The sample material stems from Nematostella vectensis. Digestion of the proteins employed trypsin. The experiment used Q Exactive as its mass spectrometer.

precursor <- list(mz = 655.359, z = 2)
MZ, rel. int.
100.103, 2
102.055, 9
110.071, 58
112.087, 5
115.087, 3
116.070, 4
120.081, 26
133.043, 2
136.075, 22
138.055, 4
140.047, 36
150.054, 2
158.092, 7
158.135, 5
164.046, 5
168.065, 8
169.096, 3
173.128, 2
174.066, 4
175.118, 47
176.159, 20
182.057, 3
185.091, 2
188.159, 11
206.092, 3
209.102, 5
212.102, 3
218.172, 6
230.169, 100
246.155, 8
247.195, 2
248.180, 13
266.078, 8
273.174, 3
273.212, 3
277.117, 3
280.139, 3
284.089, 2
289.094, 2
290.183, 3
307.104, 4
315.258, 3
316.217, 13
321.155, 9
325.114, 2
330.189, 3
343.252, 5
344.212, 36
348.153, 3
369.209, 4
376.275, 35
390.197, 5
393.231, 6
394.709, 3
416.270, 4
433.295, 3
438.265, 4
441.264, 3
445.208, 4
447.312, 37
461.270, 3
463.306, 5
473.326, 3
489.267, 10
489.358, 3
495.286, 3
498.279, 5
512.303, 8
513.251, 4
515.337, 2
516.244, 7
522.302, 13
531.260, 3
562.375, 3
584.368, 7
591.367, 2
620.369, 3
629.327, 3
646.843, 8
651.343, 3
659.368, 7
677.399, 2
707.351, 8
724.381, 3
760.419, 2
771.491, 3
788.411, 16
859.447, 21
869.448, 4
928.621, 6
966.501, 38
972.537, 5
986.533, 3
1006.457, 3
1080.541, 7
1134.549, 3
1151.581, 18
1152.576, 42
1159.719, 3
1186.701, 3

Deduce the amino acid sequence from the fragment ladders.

Given a precursor m/z of 655.359 and a charge of 2+, the neutral mass equals 1308.703 Da.

From a start of water plus a proton (19.018), the y ions read from the C-terminal end:
y1 175.118: +156.100 = R
y 522.302: +347.184 = a gap of unknown composition
y 651.343: +129.041 = E
y 869.448: +218.105 = perhaps A + F (order unknown)
y 966.501: +97.053 = P
From the last y ion to the whole peptide (MH+): 343.21 = N with the terminal +229.16

Beginning at a proton (1.007), read the b ions from the N-terminus:
b1 344.212: +343.205 = N with the terminal +229.16
b2 441.264: +97.052 = P
b3 512.303: +71.039 = A
b4 659.368: +147.065 = F
b5 788.411: +129.043 = E
b6 859.447: +71.036 = A
b7 972.537: +113.090 = L/I
Delta mass, final b ion to full peptide (MH+ minus water): 319.16 = perhaps R + Y (order unknown)

b 972.537 plus y 175.118 differs from the neutral mass plus two protons by 163.06 = Y

Record: peptide [TMT6plex]-NPAFEALYR, matched; mass 1308.703 Da, calculated. The masses do not tell L from I, so that choice is not read from the ladders.

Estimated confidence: 0.99
Labelled peaks:
| m/z | ion |
|---|---|
| 102.055 | immonium E |
| 112.087 | immonium R-NH3 |
| 120.081 | immonium F |
| 136.075 | immonium Y |
| 158.092 | y1-NH3 |
| 175.118 | y1 |
| 230.169 | intact tag |
| 316.217 | a1 |
| 321.155 | y2-NH3 |
| 344.212 | b1 |
| 348.153 | internal AFE |
| 441.264 | b2 |
| 445.208 | internal PAFE |
| 512.303 | b3 |
| 516.244 | internal PAFEA |
| 522.302 | y4 |
| 629.327 | internal PAFEAL |
| 646.843 | precursor-NH3(2+) |
| 651.343 | y5 |
| 659.368 | b4 |
| 760.419 | a5 |
| 788.411 | b5 |
| 859.447 | b6 |
| 869.448 | y7 |
| 966.501 | y8 |
| 972.537 | b7 |